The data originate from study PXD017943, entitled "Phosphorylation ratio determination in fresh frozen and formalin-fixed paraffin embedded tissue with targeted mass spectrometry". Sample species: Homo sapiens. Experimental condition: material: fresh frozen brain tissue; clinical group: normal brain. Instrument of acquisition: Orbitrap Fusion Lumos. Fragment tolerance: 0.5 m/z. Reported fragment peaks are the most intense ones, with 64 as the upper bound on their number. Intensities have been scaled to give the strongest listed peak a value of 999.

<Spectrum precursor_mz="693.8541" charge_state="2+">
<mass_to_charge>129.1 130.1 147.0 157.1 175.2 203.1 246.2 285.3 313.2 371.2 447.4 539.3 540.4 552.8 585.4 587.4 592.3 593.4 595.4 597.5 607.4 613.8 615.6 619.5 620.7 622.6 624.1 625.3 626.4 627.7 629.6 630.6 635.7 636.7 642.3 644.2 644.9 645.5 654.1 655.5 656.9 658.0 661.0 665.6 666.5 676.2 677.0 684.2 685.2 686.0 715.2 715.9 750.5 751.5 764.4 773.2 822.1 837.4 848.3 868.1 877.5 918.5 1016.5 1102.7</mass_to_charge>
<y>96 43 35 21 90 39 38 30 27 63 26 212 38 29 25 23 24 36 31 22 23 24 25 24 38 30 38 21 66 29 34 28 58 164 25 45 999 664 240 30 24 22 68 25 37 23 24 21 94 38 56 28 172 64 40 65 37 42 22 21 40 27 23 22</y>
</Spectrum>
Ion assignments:
| m/z | ion |
|---|---|
| 175.2 | y1 +R |
| 371.2 | y3 +PV |
| 539.3 | y5 +PA |
| 285.3 | b2 +RK |
| 848.3 | b8 |
| 1016.5 | b10 +PA |
| 157.1 | y1-H2O |
| 750.5 | b8-H3PO4 |
| 918.5 | b10-H3PO4 |
| 129.1 | a1 |
| 644.9 | prec-H3PO4(2+) |
| 540.4 | y5 isotope |
| 751.5 | b8-H3PO4 isotope |
Putative peptide: RKPNAGGS(+79.97)PAPVR
Confidence: 99%
Close rivals: none
Elemental formula: C55H96N21O19P
Monoisotopic mass: 1385.6929 Da
Mass error: +0.5 ppm
Bonds covered: 4 of 12
Organism: Homo sapiens